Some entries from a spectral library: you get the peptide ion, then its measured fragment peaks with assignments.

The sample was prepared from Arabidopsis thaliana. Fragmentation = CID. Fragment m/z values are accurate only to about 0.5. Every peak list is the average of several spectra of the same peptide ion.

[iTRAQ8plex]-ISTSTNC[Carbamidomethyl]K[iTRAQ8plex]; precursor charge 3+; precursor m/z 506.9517
1. 201.24  4%
2. 219.15  4%
3. 221.12  4%
4. 304.18  5%
5. 306.14  7%
6. 363.23  5%
7. 376.31  3%
8. 388.86  16% [b5-H2O++]
9. 405.49  5%
10. 406.56  4%
11. 413.69  8% [y4++]
12. 416.02  4%
13. 418.29  12% [b1]
14. 425.00  6%
15. 439.56  5%
16. 445.65  4%
17. 446.44  4%
18. 451.36  32% [y1]
19. 452.26  6% [y1 M+1]
20. 454.95  9% [b6++]
21. 457.22  4%
22. 457.93  8%
23. 465.28  4%
24. 469.48  6%
25. 470.93  15%
26. 480.66  4%
27. 483.39  4%
28. 484.22  4%
29. 486.10  7%
30. 488.82  20%
31. 489.53  32%
32. 494.70  34%
33. 495.33  100%
34. 497.44  21%
35. 498.63  8%
36. 522.43  9%
37. 533.53  7%
38. 534.96  26% [b7++]
39. 542.90  5%
40. 551.28  7%
41. 580.49  7%
42. 581.42  3%
43. 599.37  4%
44. 606.36  6% [b3]
45. 607.81  10%
46. 611.47  12% [y2]
47. 640.73  4%
48. 641.61  5%
49. 648.78  4%
50. 649.76  6%
51. 650.80  7%
52. 675.36  4%
53. 693.54  7% [b4]
54. 706.46  8%
55. 707.64  8%
56. 708.44  9% [y3-NH3]
57. 709.50  9%
58. 710.53  10%
59. 711.47  4%
60. 725.33  7% [y3]
61. 735.57  4%
62. 741.39  5%
63. 794.53  6% [b5]
64. 795.53  3% [b5 M+1]
Confidence in the match: confident